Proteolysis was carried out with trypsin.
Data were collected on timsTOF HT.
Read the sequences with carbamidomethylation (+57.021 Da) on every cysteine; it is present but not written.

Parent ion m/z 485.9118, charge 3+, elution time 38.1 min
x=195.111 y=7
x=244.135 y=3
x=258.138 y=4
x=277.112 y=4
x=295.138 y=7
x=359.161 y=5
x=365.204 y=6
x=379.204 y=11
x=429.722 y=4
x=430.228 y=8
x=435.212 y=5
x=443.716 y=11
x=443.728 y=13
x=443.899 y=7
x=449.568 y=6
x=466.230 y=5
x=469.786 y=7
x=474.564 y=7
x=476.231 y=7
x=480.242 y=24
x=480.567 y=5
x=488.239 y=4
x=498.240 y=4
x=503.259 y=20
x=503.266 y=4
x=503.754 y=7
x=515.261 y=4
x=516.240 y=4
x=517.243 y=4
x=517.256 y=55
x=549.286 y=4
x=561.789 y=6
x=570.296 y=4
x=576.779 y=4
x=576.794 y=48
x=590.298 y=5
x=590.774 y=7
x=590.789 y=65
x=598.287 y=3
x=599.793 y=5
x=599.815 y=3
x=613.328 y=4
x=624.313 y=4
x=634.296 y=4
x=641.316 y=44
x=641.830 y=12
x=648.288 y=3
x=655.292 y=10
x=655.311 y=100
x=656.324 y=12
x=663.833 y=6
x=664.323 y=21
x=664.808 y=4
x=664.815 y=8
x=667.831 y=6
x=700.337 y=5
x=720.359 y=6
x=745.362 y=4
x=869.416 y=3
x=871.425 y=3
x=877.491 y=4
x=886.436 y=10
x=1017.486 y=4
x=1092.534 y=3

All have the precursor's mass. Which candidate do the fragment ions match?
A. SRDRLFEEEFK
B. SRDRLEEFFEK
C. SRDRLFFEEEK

B
For the b and y ions, the match counts are 6 for A, 11 for B and 6 for C.

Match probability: 0.99
Peaks accounted for: y4 (570.296); y8^2 (549.286); b3 (359.161); b4 (515.261); b4^2 (258.138); b6^2 (379.204); b7 (886.436); b7^2 (443.728); b8^2 (517.256); b9^2 (590.789); b10^2 (655.311); y9-NH3^2 (598.287); b4-NH3 (498.240); b7-NH3 (869.416); b7-NH3^2 (435.212); precursor-NH3^3 (480.242)